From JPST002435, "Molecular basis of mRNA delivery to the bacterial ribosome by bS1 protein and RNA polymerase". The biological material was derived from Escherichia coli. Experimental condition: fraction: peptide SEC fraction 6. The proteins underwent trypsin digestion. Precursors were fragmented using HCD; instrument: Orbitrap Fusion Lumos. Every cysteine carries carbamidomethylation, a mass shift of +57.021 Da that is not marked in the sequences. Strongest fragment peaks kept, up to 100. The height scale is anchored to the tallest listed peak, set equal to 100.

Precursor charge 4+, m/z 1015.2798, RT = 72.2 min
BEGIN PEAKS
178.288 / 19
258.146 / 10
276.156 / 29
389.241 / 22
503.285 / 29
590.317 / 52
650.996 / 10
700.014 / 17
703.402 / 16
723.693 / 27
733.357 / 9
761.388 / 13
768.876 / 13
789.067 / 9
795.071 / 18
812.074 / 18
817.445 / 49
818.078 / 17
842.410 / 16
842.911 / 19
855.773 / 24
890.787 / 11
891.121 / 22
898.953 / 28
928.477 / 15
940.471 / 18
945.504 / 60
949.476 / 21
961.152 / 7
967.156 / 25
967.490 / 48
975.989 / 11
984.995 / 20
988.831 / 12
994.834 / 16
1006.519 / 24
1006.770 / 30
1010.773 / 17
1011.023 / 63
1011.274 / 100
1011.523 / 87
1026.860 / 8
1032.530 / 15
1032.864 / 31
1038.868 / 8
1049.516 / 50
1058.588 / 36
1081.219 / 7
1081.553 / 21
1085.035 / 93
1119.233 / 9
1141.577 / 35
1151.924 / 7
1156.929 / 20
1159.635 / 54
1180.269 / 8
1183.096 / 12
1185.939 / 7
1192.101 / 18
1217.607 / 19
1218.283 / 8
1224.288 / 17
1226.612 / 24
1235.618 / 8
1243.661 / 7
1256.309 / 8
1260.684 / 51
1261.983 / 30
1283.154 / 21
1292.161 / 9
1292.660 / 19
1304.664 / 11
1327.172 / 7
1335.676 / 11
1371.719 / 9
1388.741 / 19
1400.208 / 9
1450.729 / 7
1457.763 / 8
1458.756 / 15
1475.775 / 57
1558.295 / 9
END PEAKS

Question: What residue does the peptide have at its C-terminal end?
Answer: K = lysine.

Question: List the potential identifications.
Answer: LSACHNVLFTGHQAFLTAEALTSISQTTLQNLSNLEK
Certainty: 99%
Also possible: none in contention

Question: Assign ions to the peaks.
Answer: 258.146 y2-H2O | 276.156 y2 | 389.241 y3 | 503.285 y4 | 590.317 y5 | 700.014 b19(3+) | 703.402 y6 | 723.693 b20(3+) | 733.357 b13(2+) | 761.388 b21(3+) | 768.876 b14(2+) | 795.071 b22(3+) | 817.445 y7 | 842.410 b15(2+) | 842.911 b15(2+) isotope | 890.787 b25(3+) | 891.121 b25(3+) isotope | 898.953 b16(2+) | 928.477 y8-NH3 | 940.471 b17-H2O(2+) | 945.504 y8 | 949.476 b17(2+) | 967.156 b27(3+) | 967.490 b27(3+) isotope | 975.989 b18-H2O(2+) | 984.995 b18(2+) | 1010.773 precursor-H2O(4+) | 1011.023 precursor-NH3(4+) | 1011.274 precursor-NH3(4+) isotope | 1011.523 precursor-NH3(4+) 2nd isotope | 1049.516 b19(2+) | 1058.588 y9 | 1081.219 b30(3+) | 1081.553 b30(3+) isotope | 1085.035 b20(2+) | 1119.233 b31(3+) | 1141.577 b21(2+) | 1156.929 b32(3+) | 1159.635 y10 | 1183.096 b22-H2O(2+) | 1185.939 b33(3+) | 1192.101 b22(2+) | 1226.612 b23-H2O(2+) | 1235.618 b23(2+) | 1243.661 y11-NH3 | 1260.684 y11 | 1283.154 b24-H2O(2+) | 1292.161 b24(2+) | 1292.660 b24(2+) isotope | 1304.664 b36(3+) | 1327.172 b25-NH3(2+) | 1335.676 b25(2+) | 1371.719 y12-NH3 | 1388.741 y12 | 1457.763 y13-H2O | 1458.756 y13-NH3 | 1475.775 y13

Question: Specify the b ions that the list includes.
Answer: b13, b14, b15, b16, b17, b18, b19, b20, b21, b22, b23, b24, b25, b27, b30, b31, b32, b33 and b36.